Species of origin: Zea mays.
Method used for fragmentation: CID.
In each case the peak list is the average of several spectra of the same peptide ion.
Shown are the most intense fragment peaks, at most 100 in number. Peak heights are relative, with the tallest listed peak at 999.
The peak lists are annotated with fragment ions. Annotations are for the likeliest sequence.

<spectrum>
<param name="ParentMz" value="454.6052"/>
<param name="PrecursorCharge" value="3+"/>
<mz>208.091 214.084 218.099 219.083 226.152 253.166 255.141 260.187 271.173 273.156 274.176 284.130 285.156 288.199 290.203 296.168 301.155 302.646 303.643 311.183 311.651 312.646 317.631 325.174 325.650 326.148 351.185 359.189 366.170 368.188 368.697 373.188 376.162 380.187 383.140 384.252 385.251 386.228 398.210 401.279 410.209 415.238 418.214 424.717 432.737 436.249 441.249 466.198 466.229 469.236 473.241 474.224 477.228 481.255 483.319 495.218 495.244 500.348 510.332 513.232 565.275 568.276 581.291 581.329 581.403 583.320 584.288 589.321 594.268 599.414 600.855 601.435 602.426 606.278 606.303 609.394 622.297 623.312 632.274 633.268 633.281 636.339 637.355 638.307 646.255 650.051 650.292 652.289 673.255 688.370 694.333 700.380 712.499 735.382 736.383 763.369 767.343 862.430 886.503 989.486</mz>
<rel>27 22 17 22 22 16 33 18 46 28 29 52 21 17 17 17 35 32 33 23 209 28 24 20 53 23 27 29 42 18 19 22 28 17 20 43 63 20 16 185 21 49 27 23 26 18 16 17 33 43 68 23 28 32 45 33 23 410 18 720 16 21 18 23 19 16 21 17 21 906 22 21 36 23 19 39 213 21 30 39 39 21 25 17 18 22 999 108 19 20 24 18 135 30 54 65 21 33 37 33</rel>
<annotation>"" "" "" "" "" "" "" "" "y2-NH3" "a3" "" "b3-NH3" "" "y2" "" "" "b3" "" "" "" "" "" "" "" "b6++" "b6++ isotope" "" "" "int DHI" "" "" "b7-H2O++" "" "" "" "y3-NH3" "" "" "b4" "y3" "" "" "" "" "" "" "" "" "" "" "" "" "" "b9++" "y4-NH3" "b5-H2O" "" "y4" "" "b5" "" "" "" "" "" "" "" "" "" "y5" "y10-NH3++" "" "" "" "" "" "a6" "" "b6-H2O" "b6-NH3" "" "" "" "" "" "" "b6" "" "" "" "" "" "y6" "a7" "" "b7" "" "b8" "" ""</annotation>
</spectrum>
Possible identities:
#1 GSRPDHIVVILR 99%
Mods: none
Matched intensity: 67%
Backbone bonds with an ion: 8 of 11